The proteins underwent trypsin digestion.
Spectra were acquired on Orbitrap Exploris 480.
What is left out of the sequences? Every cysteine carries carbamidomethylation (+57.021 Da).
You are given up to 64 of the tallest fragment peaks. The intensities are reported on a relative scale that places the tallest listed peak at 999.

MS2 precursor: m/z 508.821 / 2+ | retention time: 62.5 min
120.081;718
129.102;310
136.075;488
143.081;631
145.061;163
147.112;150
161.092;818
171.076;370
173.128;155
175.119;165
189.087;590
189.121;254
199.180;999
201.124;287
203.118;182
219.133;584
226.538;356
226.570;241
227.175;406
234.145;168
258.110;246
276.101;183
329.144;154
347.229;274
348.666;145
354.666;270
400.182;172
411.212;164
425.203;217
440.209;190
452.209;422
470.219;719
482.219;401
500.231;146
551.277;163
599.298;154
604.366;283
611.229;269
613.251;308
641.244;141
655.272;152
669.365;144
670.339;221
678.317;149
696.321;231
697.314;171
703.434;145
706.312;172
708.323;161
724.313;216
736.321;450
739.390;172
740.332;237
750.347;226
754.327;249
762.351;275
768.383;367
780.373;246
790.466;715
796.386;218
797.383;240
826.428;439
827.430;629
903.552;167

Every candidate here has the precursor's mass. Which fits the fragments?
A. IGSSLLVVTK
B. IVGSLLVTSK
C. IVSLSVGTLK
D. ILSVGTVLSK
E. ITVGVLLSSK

Option D. Ion matches (b and y): 3 for A, 3 for B, 3 for C, 8 for D and 4 for E.

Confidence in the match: almost certain
Assignments: {"y1-H2O+": 129.102, "y1+": 147.112, "a2+": 199.180, "b2+": 227.175, "y2+": 234.145, "y3+": 347.229, "y6+": 604.366, "y7+": 703.434, "y8+": 790.466, "y9+": 903.552}